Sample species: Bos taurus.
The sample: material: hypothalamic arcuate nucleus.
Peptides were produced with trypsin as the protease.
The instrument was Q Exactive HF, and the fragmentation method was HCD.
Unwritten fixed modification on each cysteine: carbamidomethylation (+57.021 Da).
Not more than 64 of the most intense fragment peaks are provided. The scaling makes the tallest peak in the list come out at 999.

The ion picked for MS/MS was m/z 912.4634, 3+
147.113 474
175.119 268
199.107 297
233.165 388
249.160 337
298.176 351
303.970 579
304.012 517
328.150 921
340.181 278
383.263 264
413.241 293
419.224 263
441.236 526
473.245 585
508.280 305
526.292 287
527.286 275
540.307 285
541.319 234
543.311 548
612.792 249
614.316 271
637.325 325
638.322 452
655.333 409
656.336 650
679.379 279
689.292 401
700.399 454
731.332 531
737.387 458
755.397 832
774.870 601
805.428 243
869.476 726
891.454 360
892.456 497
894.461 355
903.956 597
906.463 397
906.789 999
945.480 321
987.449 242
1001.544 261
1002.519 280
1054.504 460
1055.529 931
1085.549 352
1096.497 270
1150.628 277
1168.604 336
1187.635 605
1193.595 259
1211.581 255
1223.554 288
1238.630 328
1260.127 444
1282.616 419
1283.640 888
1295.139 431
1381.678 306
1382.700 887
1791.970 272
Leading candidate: FLALLREEGASPLDYDHELFSNAK, high, 90%
Mods: none | Explained intensity: 24% | Bond coverage: 7 of 23 | Organism: Bos taurus | Measured neutral mass: 2734.368 Da | Order not fixed by the main ion series: F1-S11, P12-D14, Y15-D16, H17-E18, S21-A23
Fragment annotation: 147.113 (y1) | 233.165 (a2) | 298.176 (internal SPL) | 419.224 (y4) | 473.245 (y8++) | 679.379 (y6) | 774.870 (y13++) | 906.463 (precursor-H2O+++) | 906.789 (precursor-NH3+++) | 945.480 (y8) | 1085.549 (b19++) | 1187.635 (b11) | 1193.595 (b21-H2O++) | 1223.554 (y10) | 1295.139 (b23++)
Likely interfering peptide: TPEIVDLYSNFPIGEK [z=2] - 199.107 (b2) | 328.150 (b3) | 441.236 (b4) | 540.307 (b5) | 543.311 (y5) | 655.333 (b6) | 891.454 (y8)